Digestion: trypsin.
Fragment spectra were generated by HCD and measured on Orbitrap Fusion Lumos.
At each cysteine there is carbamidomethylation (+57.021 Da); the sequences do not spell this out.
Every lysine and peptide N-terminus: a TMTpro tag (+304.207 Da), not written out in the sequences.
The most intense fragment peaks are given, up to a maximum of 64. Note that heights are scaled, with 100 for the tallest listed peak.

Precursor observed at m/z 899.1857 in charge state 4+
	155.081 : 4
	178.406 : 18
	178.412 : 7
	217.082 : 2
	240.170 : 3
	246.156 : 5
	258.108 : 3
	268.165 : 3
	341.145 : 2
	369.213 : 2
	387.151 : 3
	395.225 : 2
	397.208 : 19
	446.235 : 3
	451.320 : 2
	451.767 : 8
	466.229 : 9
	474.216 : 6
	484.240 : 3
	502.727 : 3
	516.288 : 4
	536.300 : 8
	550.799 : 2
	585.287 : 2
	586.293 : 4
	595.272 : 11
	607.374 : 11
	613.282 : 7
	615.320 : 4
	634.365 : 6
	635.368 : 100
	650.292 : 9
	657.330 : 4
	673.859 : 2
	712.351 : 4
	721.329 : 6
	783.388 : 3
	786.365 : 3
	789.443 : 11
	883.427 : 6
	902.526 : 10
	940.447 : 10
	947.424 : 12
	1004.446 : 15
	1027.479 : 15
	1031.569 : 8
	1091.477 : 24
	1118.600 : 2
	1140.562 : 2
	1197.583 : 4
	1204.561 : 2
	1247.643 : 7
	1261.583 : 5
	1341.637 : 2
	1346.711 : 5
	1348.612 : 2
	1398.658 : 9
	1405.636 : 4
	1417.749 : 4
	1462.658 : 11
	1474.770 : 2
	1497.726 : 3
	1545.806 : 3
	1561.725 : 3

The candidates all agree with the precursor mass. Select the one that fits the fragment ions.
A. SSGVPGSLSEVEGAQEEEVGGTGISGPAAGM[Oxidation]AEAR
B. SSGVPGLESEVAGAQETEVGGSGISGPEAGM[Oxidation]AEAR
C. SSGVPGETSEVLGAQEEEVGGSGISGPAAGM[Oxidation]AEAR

Option B.

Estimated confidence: 99%
Fragment annotation: 155.081 [PG internal]; 217.082 [ES internal]; 246.156 [y2]; 258.108 [QE internal]; 268.165 [PGL internal]; 397.208 [PGLE internal]; 446.235 [y4]; 474.216 [y9²⁺]; 484.240 [PGLES internal]; 502.727 [y10²⁺]; 536.300 [b3]; 586.293 [y6-CH4SO]; 607.374 [a4]; 613.282 [PGLESE internal]; 635.368 [b4]; 650.292 [y6]; 657.330 [y7-CH4SO]; 721.329 [y7]; 789.443 [b6]; 883.427 [y9-CH4SO]; 902.526 [b7]; 940.447 [y10-CH4SO]; 947.424 [y9]; 1004.446 [y10]; 1027.479 [y11-CH4SO]; 1031.569 [b8]; 1091.477 [y11]; 1118.600 [b9]; 1140.562 [y12-CH4SO]; 1197.583 [y13-CH4SO]; 1204.561 [y12]; 1247.643 [b10]; 1261.583 [y13]; 1341.637 [y15-CH4SO]; 1346.711 [b11]; 1348.612 [y14]; 1398.658 [y16-CH4SO]; 1405.636 [y15]; 1417.749 [b12]; 1462.658 [y16]; 1474.770 [b13]; 1497.726 [y17-CH4SO]; 1545.806 [b14]; 1561.725 [y17]